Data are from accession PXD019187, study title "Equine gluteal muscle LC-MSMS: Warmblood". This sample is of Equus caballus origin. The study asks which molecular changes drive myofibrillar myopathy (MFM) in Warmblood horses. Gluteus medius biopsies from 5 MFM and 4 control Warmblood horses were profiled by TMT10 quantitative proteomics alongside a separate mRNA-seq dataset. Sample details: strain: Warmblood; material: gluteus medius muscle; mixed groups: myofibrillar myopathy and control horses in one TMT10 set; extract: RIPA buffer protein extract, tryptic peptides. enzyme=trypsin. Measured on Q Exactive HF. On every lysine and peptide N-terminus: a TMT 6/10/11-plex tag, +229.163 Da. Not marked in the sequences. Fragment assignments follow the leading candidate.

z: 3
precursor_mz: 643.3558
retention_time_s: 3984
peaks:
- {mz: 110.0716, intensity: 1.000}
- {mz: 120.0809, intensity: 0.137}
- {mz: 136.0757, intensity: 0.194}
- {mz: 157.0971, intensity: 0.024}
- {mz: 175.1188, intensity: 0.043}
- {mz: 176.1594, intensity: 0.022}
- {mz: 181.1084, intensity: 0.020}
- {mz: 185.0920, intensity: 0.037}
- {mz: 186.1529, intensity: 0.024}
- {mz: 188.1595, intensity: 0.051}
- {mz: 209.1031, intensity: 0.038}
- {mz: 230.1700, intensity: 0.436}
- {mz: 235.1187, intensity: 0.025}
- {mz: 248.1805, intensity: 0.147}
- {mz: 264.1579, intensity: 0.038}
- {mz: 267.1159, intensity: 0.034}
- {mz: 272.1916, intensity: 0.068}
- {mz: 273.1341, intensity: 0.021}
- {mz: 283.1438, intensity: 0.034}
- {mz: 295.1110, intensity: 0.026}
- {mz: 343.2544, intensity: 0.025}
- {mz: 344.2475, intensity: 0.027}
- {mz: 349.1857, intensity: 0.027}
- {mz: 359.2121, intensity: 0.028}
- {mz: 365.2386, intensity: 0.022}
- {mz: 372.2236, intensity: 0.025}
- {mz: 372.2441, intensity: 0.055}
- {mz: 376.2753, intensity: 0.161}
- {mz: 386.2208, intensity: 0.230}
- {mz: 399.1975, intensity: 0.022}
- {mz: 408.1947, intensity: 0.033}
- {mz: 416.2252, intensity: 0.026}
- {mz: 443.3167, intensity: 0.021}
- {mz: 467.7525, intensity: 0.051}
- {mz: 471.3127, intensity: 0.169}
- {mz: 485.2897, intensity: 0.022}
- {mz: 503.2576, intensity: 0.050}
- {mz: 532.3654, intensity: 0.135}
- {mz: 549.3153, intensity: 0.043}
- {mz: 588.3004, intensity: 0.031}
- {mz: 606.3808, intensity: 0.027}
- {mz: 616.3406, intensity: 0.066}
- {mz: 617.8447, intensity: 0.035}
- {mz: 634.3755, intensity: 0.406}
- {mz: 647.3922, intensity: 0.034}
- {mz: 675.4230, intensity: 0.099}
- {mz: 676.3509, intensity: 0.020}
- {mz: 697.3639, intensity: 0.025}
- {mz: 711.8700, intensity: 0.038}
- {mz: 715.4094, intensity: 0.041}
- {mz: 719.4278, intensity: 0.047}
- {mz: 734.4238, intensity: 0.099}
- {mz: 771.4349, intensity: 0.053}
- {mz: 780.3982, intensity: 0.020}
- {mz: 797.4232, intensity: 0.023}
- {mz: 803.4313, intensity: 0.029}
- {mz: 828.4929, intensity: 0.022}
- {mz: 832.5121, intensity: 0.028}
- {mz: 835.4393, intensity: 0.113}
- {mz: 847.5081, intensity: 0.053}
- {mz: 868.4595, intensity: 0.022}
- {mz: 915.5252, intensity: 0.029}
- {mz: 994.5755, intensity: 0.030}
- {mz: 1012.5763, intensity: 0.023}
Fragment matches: 110.07 is Imm-H | 230.17 is tag ion | 634.38 is b4 | 386.22 is b5++ | 136.08 is Imm-Y | 471.31 is b3 | 376.28 is y1 | 120.08 is Imm-F | 532.37 is y3 | 734.42 is y5 | 372.24 is b2 | 847.51 is y6 | 771.43 is b5 | 467.75 is b6++ | 647.39 is y4 | 994.58 is y7 | 606.38 is a4 | 344.25 is a2 | 157.10 is int. GV | 443.32 is a3
Matches: {"AAVYHYFISDGVK": "99%"}
Mods: only the fixed ones
Calculated monoisotopic mass: 1927.0609 Da
Backbone bonds with an ion: 10 of 12
Species: Equus caballus
Residues the ladder does not order: A1-A2, G11-V12